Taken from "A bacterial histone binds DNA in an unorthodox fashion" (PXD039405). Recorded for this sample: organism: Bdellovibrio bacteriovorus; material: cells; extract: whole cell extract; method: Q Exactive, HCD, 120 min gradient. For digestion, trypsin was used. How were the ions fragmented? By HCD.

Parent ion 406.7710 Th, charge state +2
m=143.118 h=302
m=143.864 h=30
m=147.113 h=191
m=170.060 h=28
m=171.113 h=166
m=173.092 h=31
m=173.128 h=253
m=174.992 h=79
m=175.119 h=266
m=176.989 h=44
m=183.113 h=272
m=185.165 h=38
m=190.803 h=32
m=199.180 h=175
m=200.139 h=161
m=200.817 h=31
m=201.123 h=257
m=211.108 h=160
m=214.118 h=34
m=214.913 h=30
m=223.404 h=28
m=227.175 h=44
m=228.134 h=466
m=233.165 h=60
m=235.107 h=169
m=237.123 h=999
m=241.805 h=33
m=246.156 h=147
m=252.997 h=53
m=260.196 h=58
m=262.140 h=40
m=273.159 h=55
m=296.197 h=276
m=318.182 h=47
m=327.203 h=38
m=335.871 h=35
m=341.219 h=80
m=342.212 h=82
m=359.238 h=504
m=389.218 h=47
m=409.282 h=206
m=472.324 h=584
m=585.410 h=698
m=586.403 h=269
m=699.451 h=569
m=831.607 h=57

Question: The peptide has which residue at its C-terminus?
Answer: That is arginine (R).

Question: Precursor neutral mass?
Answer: In daltons, 811.527, from (m/z − 1.00728) × 2.

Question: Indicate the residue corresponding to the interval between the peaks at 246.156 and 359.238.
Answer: Here the gap is 113.082, a match for leucine or isoleucine (L/I) with its residue mass of 113.084.

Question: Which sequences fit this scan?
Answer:
- LNLLLAR (0.99)

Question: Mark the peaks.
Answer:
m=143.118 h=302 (unassigned)
m=143.864 h=30 (unassigned)
m=147.113 h=191 (unassigned)
m=170.060 h=28 (unassigned)
m=171.113 h=166 (unassigned)
m=173.092 h=31 (unassigned)
m=173.128 h=253 (unassigned)
m=174.992 h=79 (unassigned)
m=175.119 h=266 (y1)
m=176.989 h=44 (unassigned)
m=183.113 h=272 (unassigned)
m=185.165 h=38 (unassigned)
m=190.803 h=32 (unassigned)
m=199.180 h=175 (LL-CO internal)
m=200.139 h=161 (a2)
m=200.817 h=31 (unassigned)
m=201.123 h=257 (unassigned)
m=211.108 h=160 (b2-NH3)
m=214.118 h=34 (unassigned)
m=214.913 h=30 (unassigned)
m=223.404 h=28 (unassigned)
m=227.175 h=44 (LL internal)
m=228.134 h=466 (b2)
m=233.165 h=60 (unassigned)
m=235.107 h=169 (unassigned)
m=237.123 h=999 (unassigned)
m=241.805 h=33 (unassigned)
m=246.156 h=147 (y2)
m=252.997 h=53 (unassigned)
m=260.196 h=58 (unassigned)
m=262.140 h=40 (unassigned)
m=273.159 h=55 (unassigned)
m=296.197 h=276 (unassigned)
m=318.182 h=47 (unassigned)
m=327.203 h=38 (unassigned)
m=335.871 h=35 (unassigned)
m=341.219 h=80 (b3)
m=342.212 h=82 (y3-NH3)
m=359.238 h=504 (y3)
m=389.218 h=47 (unassigned)
m=409.282 h=206 (unassigned)
m=472.324 h=584 (y4)
m=585.410 h=698 (y5)
m=586.403 h=269 (unassigned)
m=699.451 h=569 (y6)
m=831.607 h=57 (unassigned)

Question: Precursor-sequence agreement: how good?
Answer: theoretical_mz=406.7713; error=-0.6 ppm.

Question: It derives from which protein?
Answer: Uncharacterized protein (AZI85_00040, A0A150WVH4, Bdellovibrio bacteriovorus), residues 88 to 94.